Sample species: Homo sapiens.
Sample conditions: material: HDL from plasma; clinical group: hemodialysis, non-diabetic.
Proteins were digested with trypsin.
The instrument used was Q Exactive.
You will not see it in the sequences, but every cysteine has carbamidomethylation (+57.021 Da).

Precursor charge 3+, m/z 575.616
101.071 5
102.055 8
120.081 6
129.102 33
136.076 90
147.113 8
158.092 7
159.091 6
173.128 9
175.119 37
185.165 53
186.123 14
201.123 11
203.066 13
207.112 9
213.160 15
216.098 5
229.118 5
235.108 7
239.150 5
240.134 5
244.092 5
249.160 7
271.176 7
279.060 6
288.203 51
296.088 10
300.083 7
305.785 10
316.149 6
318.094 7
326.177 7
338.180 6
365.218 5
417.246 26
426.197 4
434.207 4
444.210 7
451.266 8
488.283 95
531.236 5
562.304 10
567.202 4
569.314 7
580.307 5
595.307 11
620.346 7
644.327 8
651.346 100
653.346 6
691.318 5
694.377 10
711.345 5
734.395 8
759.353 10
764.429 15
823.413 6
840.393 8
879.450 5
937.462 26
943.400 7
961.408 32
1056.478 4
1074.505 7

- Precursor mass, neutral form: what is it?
  Multiplying (m/z − 1.00728) by 3 gives a neutral mass of 1723.826 Da.

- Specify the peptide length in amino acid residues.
  It contains 15 residues.

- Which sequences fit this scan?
  - GKEESLDSDLYAELR | secure, 99%

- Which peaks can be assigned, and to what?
  175.119 y_1, 288.203 y_2, 417.246 y_3, 488.283 y_4, 651.346 y_5, 326.177 y_5(2+), 764.429 y_6, 879.450 y_7, 186.123 b_2, 444.210 b_4, 531.236 b_5, 644.327 b_6, 759.353 b_7, 961.408 b_9, 1074.505 b_10, 158.092 y_1-NH3, 271.176 y_2-NH3, 426.197 b_4-H2O, 943.400 b_9-H2O, 1056.478 b_10-H2O, 173.128 int. SL-CO, 201.123 int. SL, 203.066 int. DS, 207.112 int. YA-CO, 229.118 int. LD, 235.108 int. YA, 300.083 int. DSD-H2O, 316.149 int. SLD, 318.094 int. DSD, 102.055 imm E, 136.076 imm Y

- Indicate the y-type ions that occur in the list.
  y1, y2, y3, y4, y5, y6 and y7.

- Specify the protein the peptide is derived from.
  Platelet basic protein (PPBP, P02775), residues 48 to 62.

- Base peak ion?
  Assignment for m/z 651.346: y_5, i.e. the last 5 residues (YAELR), charge 1+.